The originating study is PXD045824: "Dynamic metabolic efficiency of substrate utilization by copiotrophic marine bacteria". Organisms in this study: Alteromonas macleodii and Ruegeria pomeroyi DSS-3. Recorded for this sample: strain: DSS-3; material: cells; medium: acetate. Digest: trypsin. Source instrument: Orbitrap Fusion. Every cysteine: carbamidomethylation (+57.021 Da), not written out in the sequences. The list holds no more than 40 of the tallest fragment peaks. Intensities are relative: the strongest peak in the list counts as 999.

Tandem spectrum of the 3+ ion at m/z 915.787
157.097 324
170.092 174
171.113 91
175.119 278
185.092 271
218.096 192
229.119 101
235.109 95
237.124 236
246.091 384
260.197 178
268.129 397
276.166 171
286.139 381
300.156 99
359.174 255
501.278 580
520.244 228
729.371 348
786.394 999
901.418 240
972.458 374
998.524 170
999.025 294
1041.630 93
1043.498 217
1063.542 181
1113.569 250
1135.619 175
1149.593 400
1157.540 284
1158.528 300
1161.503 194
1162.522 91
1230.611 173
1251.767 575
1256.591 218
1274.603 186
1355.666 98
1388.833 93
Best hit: SPTYATEGMCATSHPLAAQVALDLLK
Probability: 90%
Lower-ranked matches: none in contention
Elemental formula: C119H193N31O39S2
Calculated mass: 2744.3513 Da
Bonds covered: 8 of 25
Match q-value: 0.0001
Fragment matches: 157.097 a2, 185.092 b2, 260.197 y2, 268.129 b3-H2O, 286.139 b3, 300.156 int(ALD), 520.244 b5, 998.524 y19(2+), 999.025 y19(2+) iso1, 1041.630 y10, 1113.569 y21(2+), 1230.611 y23(2+), 1251.767 y12, 1388.833 y13